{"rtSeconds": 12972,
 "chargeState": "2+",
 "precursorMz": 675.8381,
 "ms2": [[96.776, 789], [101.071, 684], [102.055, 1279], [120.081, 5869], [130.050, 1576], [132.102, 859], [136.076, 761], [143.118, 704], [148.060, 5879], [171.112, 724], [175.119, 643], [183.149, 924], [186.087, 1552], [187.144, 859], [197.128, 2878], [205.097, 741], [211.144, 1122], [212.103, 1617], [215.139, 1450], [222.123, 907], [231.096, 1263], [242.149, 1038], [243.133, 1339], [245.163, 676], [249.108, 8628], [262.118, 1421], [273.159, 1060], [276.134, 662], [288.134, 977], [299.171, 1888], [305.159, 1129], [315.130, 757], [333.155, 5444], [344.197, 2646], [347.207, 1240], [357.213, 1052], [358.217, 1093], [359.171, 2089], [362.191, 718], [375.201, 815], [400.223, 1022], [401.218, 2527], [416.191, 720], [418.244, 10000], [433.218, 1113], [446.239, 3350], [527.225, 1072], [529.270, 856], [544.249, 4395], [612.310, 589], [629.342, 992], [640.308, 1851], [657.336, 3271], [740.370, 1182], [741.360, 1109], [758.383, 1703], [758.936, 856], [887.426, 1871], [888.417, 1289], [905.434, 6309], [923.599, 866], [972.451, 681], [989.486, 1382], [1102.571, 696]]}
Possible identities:
  AGFGLPNFGQLTE	99%
Mods: none
Formula: C62H91N15O19
Precursor mass error: +0.1 ppm
Backbone bonds with an ion: 7 of 12
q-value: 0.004
Observed mass: 1349.662 Da
Order taken from the database: A1-F3, P6-N7, F8-Q10
Peak assignments: a2 at 101.07; E immonium at 102.06; F immonium at 120.08; y1-H2O at 130.05; GL-CO internal at 143.12; y1 at 148.06; GL internal at 171.11; LP-CO internal at 183.15; GQ internal at 186.09; LT-CO internal at 187.14; LT-H2O internal at 197.13; GF internal at 205.10; LP internal at 211.14; PN internal at 212.10; LT internal at 215.14; y2-H2O at 231.10; QL internal at 242.15; y2 at 249.11; NF internal at 262.12; b3 at 276.13; GQL internal at 299.17; a4 at 305.16; b4 at 333.16; PNF internal at 359.17; y3 at 362.19; GFGL internal at 375.20; PNFG internal at 416.19; a5 at 418.24; b5 at 446.24; PNFGQ internal at 544.25; a7 at 629.34; b7-NH3 at 640.31; b7 at 657.34; y8-H2O at 887.43; y8 at 905.43; b10-NH3 at 972.45; b10 at 989.49; b11 at 1102.57

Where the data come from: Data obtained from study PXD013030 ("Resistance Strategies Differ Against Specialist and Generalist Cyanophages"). Recorded for this sample: organism: Synechococcus; treatment: cyanophage infection. Digestion of the proteins employed trypsin. Spectra were acquired by HCD fragmentation; the instrument was Q Exactive.